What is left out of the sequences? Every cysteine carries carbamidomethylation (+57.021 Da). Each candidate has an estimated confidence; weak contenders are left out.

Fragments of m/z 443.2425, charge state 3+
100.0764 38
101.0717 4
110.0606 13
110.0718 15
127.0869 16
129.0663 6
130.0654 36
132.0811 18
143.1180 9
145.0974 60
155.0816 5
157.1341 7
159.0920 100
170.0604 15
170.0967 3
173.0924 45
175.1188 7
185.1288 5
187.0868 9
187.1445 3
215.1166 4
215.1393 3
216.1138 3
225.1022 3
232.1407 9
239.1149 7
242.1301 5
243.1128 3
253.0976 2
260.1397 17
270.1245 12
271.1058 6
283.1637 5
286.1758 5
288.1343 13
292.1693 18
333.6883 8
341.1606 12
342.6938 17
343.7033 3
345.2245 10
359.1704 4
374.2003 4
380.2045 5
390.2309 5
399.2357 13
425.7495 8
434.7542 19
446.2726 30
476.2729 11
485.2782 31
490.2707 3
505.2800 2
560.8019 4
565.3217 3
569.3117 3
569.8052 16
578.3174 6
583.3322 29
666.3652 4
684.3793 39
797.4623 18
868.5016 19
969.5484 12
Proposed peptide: ATWTALTHTIGR
Conf.: firm
Calculated monoisotopic mass: 1326.7044 Da; Precursor mass error: +0.9 ppm; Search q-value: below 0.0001
Matched peaks: 110.0718 immonium H; 145.0974 a2; 155.0816 b2-18; 157.1341 int(AL-28); 159.0920 immonium W; 173.0924 b2; 175.1188 y1; 185.1288 int(AL); 187.1445 int(LT-28); 215.1166 y2-17; 215.1393 int(LT); 232.1407 y2; 239.1149 int(TH); 260.1397 int(TW-28); 270.1245 int(TW-18); 283.1637 y5-18^2; 286.1758 int(TAL); 288.1343 int(TW); 292.1693 y5^2; 333.6883 y6-18^2; 341.1606 b3-18; 342.6938 y6^2; 345.2245 y3; 359.1704 b3; 390.2309 y7-18^2; 399.2357 y7^2; 425.7495 y8-18^2; 434.7542 y8^2; 446.2726 y4; 476.2729 y9-18^2; 485.2782 y9^2; 565.3217 y5-18; 569.3117 y10-18^2; 569.8052 y10-17^2; 578.3174 y10^2; 583.3322 y5; 666.3652 y6-18; 684.3793 y6; 797.4623 y7; 868.5016 y8; 969.5484 y9

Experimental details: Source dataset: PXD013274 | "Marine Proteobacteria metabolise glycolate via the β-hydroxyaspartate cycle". The biological material was derived from Paracoccus denitrificans PD1222. Sample conditions: strain: PD1222; material: cells; time: mid-exponential phase; extract: SDS lysate, tryptic peptides (SP3). Digestion of the proteins employed trypsin. Acquisition instrument: Q Exactive.